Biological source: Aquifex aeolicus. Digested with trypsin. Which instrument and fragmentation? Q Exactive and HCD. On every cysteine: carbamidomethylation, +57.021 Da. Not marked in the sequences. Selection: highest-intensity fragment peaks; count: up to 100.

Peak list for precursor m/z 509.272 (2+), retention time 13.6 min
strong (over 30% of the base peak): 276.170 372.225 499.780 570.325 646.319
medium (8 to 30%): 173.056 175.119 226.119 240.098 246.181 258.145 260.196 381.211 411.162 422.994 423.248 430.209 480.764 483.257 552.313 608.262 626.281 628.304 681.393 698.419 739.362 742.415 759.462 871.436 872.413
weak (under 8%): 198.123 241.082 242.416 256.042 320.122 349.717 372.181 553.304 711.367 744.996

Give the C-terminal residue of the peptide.
The residue is lysine (K).

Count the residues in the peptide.
Length: 9 residues.

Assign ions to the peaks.
y3 +PQK = 372.225, y5 +PT = 570.325, y6 +K = 698.419, y6^2 = 349.717, y7^2 +F = 423.248, y8^2 +D = 480.764, b2 +GD = 173.056, b3 +F = 320.122, b6 +KPT = 646.319, b8 +PQ = 871.436, y2-NH3 = 258.145, y5-H2O = 552.313, y5-NH3 = 553.304, y6-NH3 = 681.393, b4-H2O = 430.209, b6-H2O = 628.304, internal PQ-CO = 198.123, internal PQ = 226.119, internal FK = 276.170

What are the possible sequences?
GDFKPTPQK
ID confidence: firm

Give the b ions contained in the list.
b2, b3, b6 and b8.

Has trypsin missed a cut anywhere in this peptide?
No missed sites.

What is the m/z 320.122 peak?
m/z 320.122 = b3; the first 3 residues (GDF), charge 1+.